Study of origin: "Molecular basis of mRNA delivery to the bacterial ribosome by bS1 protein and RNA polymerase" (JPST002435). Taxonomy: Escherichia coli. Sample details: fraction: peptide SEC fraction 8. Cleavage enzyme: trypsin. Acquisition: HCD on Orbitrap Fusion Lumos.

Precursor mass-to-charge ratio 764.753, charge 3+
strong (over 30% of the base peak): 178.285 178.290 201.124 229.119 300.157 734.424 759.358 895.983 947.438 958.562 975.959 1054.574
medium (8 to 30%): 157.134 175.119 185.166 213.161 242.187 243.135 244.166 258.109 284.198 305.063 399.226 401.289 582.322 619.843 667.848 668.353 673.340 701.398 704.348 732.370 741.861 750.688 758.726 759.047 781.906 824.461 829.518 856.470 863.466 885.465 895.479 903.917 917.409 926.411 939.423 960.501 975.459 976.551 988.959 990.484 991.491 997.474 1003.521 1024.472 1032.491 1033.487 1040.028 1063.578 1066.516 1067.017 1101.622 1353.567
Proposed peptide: GERPFVLGPTHE(+14.02)EVITDLIR (tentative, 40%); else another sequence or form (tentative, 60%)
Fragment assignments: 175.119 = y1+ +R; 401.289 = y3+ +LI; 829.518 = y7+; 958.562 = y8+ +E; 1101.622 = y9+ +E(+14.02); 619.843 = y10++ +H; 856.470 = b8+; 1054.574 = b10+ +PT; 667.848 = b12++ +HE(+14.02); 732.370 = b13++ +E; 781.906 = b14++ +V; 668.353 = b6-H2O+